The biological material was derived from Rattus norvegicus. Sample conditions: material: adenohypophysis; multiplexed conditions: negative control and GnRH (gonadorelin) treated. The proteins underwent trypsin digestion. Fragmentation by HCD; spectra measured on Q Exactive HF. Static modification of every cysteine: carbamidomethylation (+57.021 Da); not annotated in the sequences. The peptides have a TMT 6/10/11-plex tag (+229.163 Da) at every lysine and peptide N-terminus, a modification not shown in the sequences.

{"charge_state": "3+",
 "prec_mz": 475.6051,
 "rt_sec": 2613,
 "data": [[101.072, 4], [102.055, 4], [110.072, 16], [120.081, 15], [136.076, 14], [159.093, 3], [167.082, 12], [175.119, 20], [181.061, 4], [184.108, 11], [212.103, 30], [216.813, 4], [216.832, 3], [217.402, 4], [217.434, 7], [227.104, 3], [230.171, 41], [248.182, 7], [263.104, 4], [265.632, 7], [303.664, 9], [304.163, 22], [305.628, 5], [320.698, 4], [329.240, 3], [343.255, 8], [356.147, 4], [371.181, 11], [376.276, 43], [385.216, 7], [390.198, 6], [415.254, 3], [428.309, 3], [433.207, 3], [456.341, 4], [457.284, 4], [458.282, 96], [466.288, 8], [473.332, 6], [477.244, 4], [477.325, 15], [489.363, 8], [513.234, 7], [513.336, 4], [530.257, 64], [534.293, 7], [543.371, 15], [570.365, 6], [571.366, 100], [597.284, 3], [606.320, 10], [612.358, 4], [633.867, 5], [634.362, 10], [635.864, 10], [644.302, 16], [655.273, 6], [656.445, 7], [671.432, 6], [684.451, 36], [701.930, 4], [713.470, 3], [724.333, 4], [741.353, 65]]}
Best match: IDIIPNPQ[Deamidated]ER [99%]
Modified residues: deamidation on Q8
Molecular formula: C60[13C]4H106N15[15N]O20
Precursor mass error: +4.3 ppm
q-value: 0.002
Stretches of unproven order: none
Fragment annotation:
| m/z | ion |
|---|---|
| 102.06 | Imm-E |
| 175.12 | y1 |
| 184.11 | int. PN-CO |
| 212.10 | int. PN |
| 227.10 | int. PQ[Deamidated] |
| 230.17 | cleaved tag |
| 265.63 | y4 2+ |
| 304.16 | y2 |
| 343.26 | b1 |
| 356.15 | int. PQ[Deamidated]E |
| 371.18 | y6 2+ |
| 433.21 | y3 |
| 458.28 | b2 |
| 513.23 | y4-NH3 |
| 530.26 | y4 |
| 543.37 | a3 |
| 571.37 | b3 |
| 644.30 | y5 |
| 684.45 | b4 |
| 724.33 | y6-NH3 |
| 741.35 | y6 |